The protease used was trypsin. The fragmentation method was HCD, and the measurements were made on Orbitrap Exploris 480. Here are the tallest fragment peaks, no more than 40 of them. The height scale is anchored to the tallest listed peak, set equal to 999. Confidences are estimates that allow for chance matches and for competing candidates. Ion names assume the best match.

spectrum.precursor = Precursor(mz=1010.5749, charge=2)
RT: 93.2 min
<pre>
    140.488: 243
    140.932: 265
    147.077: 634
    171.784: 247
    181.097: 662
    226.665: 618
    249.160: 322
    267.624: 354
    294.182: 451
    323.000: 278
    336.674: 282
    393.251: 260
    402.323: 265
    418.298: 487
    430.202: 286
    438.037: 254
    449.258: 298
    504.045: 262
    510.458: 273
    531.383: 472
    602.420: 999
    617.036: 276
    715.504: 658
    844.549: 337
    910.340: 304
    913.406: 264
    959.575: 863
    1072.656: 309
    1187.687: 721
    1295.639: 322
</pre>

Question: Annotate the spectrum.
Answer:
y1 +Q 147.077
b1 +[TMTpro]-L 418.298
b2 +L 531.383
b3 +A 602.420
b4 +I 715.504
b5 +E 844.549
b6 +D 959.575
b7 +I 1072.656
b8 +D 1187.687

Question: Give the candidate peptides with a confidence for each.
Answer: [TMTpro]-LLAIEDIDPTLVYIQ
Match confidence: 0.99

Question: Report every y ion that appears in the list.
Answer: y1.

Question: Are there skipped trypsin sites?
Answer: No missed sites.